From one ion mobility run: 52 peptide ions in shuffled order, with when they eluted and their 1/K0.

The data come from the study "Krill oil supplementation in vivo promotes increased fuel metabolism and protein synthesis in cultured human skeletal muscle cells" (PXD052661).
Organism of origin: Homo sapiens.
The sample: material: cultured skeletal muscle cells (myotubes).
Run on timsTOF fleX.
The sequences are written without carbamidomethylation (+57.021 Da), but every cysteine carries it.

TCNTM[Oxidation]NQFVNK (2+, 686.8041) RT 9.4 min; 1/K0 = 0.873
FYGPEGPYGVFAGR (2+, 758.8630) RT 33.5 min; 1/K0 = 0.921
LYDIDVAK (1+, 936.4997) RT 21.7 min; 1/K0 = 1.273
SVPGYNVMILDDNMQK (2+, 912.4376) RT 35.6 min; 1/K0 = 1.011
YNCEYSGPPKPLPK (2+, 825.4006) RT 15.0 min; 1/K0 = 0.985
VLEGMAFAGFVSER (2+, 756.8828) RT 41.1 min; 1/K0 = 0.932
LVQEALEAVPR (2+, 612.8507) RT 27.0 min; 1/K0 = 0.887
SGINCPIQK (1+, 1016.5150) RT 11.3 min; 1/K0 = 1.262
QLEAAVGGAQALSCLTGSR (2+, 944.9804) RT 34.0 min; 1/K0 = 1.016
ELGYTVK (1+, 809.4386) RT 13.2 min; 1/K0 = 1.188
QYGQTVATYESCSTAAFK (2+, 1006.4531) RT 24.2 min; 1/K0 = 1.056
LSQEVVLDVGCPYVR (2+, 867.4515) RT 34.2 min; 1/K0 = 0.998
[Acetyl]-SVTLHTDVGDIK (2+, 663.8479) RT 26.6 min; 1/K0 = 0.896
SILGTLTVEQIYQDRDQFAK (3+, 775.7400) RT 41.0 min; 1/K0 = 0.902
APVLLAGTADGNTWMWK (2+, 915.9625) RT 43.8 min; 1/K0 = 1.029
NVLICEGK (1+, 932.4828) RT 13.7 min; 1/K0 = 1.263
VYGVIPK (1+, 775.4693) RT 16.2 min; 1/K0 = 1.156
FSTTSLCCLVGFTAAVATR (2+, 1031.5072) RT 52.2 min; 1/K0 = 1.078
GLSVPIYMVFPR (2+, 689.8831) RT 50.3 min; 1/K0 = 0.936
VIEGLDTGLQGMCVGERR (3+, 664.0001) RT 28.9 min; 1/K0 = 0.858
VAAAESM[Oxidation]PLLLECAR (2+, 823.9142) RT 27.7 min; 1/K0 = 0.966
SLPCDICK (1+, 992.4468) RT 14.8 min; 1/K0 = 1.268
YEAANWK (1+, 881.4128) RT 11.2 min; 1/K0 = 1.237
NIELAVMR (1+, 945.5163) RT 25.9 min; 1/K0 = 1.267
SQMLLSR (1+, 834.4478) RT 14.6 min; 1/K0 = 1.211
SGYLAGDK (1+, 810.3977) RT 8.7 min; 1/K0 = 1.184
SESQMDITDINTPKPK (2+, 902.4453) RT 20.5 min; 1/K0 = 1.036
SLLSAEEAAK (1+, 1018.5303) RT 16.3 min; 1/K0 = 1.275
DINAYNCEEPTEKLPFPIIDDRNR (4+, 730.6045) RT 36.7 min; 1/K0 = 0.900
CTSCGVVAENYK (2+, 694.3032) RT 12.0 min; 1/K0 = 0.873
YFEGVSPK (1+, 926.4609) RT 15.5 min; 1/K0 = 1.268
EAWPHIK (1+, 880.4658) RT 14.6 min; 1/K0 = 1.238
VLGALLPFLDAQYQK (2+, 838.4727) RT 53.4 min; 1/K0 = 0.972
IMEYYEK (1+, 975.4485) RT 14.0 min; 1/K0 = 1.272
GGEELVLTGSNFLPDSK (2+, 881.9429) RT 38.4 min; 1/K0 = 1.018
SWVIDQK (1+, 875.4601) RT 17.9 min; 1/K0 = 1.223
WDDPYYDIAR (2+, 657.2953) RT 29.4 min; 1/K0 = 0.879
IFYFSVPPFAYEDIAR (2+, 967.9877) RT 55.6 min; 1/K0 = 1.046
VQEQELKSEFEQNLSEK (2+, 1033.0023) RT 23.6 min; 1/K0 = 1.086
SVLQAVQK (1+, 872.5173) RT 12.0 min; 1/K0 = 1.238
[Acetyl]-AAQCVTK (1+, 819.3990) RT 9.7 min; 1/K0 = 1.196
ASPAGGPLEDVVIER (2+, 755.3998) RT 30.4 min; 1/K0 = 0.924
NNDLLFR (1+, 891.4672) RT 22.5 min; 1/K0 = 1.254
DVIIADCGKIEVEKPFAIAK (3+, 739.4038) RT 33.1 min; 1/K0 = 0.932
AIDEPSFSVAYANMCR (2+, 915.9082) RT 33.3 min; 1/K0 = 1.009
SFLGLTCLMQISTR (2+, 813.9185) RT 51.5 min; 1/K0 = 0.974
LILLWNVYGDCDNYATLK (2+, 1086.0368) RT 52.0 min; 1/K0 = 1.112
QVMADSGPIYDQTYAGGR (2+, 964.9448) RT 23.9 min; 1/K0 = 1.018
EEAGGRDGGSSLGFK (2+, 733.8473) RT 23.0 min; 1/K0 = 0.947
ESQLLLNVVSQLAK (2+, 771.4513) RT 51.1 min; 1/K0 = 0.968
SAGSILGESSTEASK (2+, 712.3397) RT 15.3 min; 1/K0 = 0.888
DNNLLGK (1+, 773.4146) RT 12.7 min; 1/K0 = 1.165